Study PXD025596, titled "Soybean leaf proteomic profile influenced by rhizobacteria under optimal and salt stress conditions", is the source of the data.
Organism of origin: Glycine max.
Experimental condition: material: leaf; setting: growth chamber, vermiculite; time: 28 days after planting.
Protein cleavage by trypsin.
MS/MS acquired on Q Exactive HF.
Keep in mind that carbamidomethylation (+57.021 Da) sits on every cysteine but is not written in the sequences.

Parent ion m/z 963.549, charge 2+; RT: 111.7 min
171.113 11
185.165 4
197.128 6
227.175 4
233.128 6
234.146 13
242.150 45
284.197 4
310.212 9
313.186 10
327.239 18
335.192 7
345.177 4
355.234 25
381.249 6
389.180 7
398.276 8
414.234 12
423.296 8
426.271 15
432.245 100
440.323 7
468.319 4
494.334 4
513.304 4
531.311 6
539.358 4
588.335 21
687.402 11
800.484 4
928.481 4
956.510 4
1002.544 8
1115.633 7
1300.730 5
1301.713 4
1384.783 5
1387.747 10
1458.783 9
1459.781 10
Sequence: LGALLASGQLSDIVGVPTSK - very strong, 99%
Formula: C85H148N22O28 | Bond coverage: 15 of 19 | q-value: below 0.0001 | Measured neutral mass: 1925.083 Da | Residues whose order the peaks leave open: L1-G2, G8-Q9, S11-D12, S19-K20
Assignments:
171.113 11 b2
185.165 4 unknown
197.128 6 internal VP
227.175 4 internal LL
233.128 6 unknown
234.146 13 y2
242.150 45 b3
284.197 4 unknown
310.212 9 unknown
313.186 10 unknown
327.239 18 a4
335.192 7 y3
345.177 4 unknown
355.234 25 b4
381.249 6 unknown
389.180 7 unknown
398.276 8 unknown
414.234 12 y4-H2O
423.296 8 unknown
426.271 15 unknown
432.245 100 y4
440.323 7 a5
468.319 4 b5
494.334 4 unknown
513.304 4 y5-H2O
531.311 6 y5
539.358 4 b6
588.335 21 y6
687.402 11 y7
800.484 4 y8
928.481 4 unknown
956.510 4 unknown
1002.544 8 y10
1115.633 7 y11
1300.730 5 y13
1301.713 4 unknown
1384.783 5 unknown
1387.747 10 y14
1458.783 9 y15
1459.781 10 y15 13C